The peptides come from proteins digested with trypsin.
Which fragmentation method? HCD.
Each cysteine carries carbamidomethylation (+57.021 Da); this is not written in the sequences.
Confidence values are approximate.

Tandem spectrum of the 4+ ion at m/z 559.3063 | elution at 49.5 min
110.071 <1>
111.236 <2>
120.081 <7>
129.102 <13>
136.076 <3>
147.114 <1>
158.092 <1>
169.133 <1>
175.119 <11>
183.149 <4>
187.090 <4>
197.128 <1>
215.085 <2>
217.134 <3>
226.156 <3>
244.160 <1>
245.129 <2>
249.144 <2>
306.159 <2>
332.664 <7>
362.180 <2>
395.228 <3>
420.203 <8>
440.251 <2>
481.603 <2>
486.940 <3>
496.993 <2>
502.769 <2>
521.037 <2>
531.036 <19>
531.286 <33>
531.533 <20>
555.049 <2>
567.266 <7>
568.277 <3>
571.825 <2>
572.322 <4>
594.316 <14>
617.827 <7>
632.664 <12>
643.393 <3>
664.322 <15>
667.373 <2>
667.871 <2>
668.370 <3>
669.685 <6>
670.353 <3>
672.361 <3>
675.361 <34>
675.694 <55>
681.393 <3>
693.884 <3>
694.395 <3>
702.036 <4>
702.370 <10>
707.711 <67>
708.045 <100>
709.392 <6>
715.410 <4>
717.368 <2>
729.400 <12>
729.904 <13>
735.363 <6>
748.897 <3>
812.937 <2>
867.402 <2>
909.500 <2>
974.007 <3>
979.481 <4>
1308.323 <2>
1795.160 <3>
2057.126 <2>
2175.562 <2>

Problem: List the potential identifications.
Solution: LPKDRQYVVRLMAPFNMR, 99%

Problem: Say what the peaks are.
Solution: 175.119 = y1; 306.159 = y2; 420.203 = y3; 567.266 = y4; 664.322 = y5; 332.664 = y5^2+; 735.363 = y6; 979.481 = y8; 617.827 = y10^2+; 667.373 = y11^2+; 748.897 = y12^2+; 812.937 = y13^2+; 594.316 = y14^3+; 632.664 = y15^3+; 675.361 = y16^3+; 707.711 = y17^3+; 531.036 = y17^4+; 158.092 = y1-17; 183.149 = a2; 555.049 = prec-17^4+; 120.081 = imm(F); 136.076 = imm(Y); 531.286 = y17^4+ isotope; 531.533 = y17^4+ 2nd isotope; 667.871 = y11^2+ isotope; 668.370 = y11^2+ 2nd isotope; 675.694 = y16^3+ isotope; 708.045 = y17^3+ isotope